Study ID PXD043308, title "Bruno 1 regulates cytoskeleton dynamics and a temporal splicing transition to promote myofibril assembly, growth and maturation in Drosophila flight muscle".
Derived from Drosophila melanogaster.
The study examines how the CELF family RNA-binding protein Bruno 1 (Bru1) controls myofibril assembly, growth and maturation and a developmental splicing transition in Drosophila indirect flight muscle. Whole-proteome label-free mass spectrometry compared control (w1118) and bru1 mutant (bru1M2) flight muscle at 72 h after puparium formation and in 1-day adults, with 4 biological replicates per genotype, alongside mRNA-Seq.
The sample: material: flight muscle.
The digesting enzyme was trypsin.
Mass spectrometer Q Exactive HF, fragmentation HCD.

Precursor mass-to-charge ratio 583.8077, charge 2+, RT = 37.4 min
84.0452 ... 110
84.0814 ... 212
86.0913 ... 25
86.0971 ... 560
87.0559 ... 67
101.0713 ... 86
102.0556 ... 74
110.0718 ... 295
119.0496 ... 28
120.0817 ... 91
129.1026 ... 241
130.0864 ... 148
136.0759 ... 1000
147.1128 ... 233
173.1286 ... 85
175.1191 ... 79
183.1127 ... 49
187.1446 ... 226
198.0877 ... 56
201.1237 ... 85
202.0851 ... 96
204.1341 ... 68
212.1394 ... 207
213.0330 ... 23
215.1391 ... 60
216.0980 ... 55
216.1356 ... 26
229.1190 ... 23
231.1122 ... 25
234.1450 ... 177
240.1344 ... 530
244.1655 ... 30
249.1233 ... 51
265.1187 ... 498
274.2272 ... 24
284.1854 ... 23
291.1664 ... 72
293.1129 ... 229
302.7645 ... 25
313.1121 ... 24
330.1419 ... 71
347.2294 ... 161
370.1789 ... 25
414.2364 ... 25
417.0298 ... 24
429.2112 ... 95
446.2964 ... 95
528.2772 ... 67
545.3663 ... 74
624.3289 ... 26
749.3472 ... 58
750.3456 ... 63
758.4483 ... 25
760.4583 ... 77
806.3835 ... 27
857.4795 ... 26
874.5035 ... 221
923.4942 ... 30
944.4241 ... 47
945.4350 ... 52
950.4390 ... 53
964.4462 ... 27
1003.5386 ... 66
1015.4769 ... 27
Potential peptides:
* YENSQVVISK - very high, 99%
Error: +2.5 ppm; Bonds covered: 8 of 9; Protein match: Venom dipeptidyl peptidase 4 (ome, A2RVG6); Location: 747-756; Taxon: Drosophila melanogaster; Observed mass: 1165.601 Da
Fragment assignments: 136.0759 -> imm Y | 86.0971 -> imm L/I | 265.1187 -> a2 | 129.1026 -> y1-H2O | 147.1128 -> y1 | 293.1129 -> b2 | 874.5035 -> y8 | 84.0814 -> imm K-NH3 | 234.1450 -> y2 | 347.2294 -> y3 | 130.0864 -> y1-NH3 | 84.0452 -> imm E-H2O | 429.2112 -> int. NSQV | 446.2964 -> y4 | 101.0713 -> imm Q | 201.1237 -> int. IS | 173.1286 -> int. IS-CO | 760.4583 -> y7 | 545.3663 -> y5 | 102.0556 -> imm E | 330.1419 -> int. NSQ | 87.0559 -> imm N | 1003.5386 -> y9 | 198.0877 -> int. SQ-H2O | 216.0980 -> int. SQ | 183.1127 -> int. IS-H2O | 216.1356 -> y2-H2O | 857.4795 -> y8-NH3 | 414.2364 -> int. SQVV